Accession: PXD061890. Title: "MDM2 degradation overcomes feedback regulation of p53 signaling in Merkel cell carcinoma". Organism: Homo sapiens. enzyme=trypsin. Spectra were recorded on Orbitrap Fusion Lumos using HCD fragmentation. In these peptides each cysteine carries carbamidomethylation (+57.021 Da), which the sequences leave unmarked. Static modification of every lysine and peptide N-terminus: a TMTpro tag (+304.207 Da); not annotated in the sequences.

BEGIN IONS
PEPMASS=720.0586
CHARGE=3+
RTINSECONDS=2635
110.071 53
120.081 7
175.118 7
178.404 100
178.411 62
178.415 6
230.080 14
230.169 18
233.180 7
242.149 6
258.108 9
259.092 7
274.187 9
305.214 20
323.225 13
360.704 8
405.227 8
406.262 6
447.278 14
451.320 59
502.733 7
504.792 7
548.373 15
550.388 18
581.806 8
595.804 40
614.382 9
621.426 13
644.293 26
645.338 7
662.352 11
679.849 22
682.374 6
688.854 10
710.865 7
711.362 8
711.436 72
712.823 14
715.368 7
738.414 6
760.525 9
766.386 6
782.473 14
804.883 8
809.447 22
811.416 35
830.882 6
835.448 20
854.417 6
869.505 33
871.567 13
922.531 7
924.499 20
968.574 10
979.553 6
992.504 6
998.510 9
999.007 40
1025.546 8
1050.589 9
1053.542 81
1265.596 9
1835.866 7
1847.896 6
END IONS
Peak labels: 451.32 (y1); 614.38 (y2); 711.44 (y3); 782.47 (y4); 869.51 (y5); 968.57 (y6); 406.26 (b1); 682.37 (b3); 811.42 (b4); 924.50 (b5); 1053.54 (b6); 595.80 (b7++); 645.34 (b8++); 688.85 (b9++); 679.85 (b9-H2O++); 715.37 (b10-H2O++); 1025.55 (a6); 259.09 (EE internal); 110.07 (imm H); 120.08 (imm F); 305.21 (cleaved tag)
Best hit: TFEELEHVSAPYK (99%)
Theoretical neutral mass: 2157.1603 Da; Mass error: -2.9 ppm; Matched intensity: 46%; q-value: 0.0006; Protein: S1 RNA-binding domain-containing protein 1 (SRBD1, Q8N5C6); Organism: Homo sapiens